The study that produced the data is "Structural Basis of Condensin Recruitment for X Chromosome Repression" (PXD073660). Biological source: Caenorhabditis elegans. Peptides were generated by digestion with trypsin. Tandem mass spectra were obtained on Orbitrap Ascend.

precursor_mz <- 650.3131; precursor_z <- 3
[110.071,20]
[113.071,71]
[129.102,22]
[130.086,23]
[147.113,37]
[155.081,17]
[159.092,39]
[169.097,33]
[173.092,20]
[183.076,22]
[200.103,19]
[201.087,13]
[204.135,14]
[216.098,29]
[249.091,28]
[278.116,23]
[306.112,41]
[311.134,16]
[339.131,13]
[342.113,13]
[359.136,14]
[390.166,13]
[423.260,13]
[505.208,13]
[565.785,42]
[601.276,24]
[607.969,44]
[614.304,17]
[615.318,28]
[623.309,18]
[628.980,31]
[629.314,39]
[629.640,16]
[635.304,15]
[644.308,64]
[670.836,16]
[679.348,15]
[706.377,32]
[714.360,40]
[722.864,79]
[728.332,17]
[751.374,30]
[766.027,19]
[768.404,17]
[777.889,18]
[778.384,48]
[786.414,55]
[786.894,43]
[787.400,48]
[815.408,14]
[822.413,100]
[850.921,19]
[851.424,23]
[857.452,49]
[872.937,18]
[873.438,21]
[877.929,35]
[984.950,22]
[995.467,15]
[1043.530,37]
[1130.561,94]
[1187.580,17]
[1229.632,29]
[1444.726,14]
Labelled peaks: Imm-H = 110.071 | y_1-H2O = 129.102 | y_1-NH3 = 130.086 | y_1 = 147.113 | internal-TA-H2O = 155.081 | Imm-W = 159.092 | internal-TA = 173.092 | internal-AQ = 200.103 | internal-QS = 216.098 | a_2 = 278.116 | b_2 = 306.112 | b_3-H2O = 359.136 | internal-PEY = 390.166 | y_3 = 423.260 | b_4 = 505.208 | y_9 2+ = 565.785 | y_10 2+ = 615.318 | precursor-CH4SO 3+ = 628.980 | precursor-CH4SO 3+ M+1 = 629.314 | precursor-H2O 3+ = 644.308 | y_11-NH3 2+ = 670.836 | y_11 2+ = 679.348 | y_12 2+ = 722.864 | y_6-H2O = 768.404 | y_13-H2O 2+ = 777.889 | y_13-NH3 2+ = 778.384 | y_6 = 786.414 | y_13 2+ = 786.894 | y_13 2+ M+1 = 787.400 | y_14 2+ = 822.413 | y_7 = 857.452 | y_15 2+ = 872.937 | y_15 2+ M+1 = 873.438 | y_8 = 1043.530 | y_9 = 1130.561 | y_10 = 1229.632 | y_12 = 1444.726
Top hit: [Carbamidomethyl]-M[Oxidation]TAQSQVSWAHPEYIK
Confidence: 85%
Lower-ranked matches: none
Modifications: carbamidomethylation on the N-terminus and oxidation on M1 | Bond coverage: 12 of 15 | From protein: Zinc finger protein sdc-3 (sdc-3, P34706) | Position in protein: 1964-1979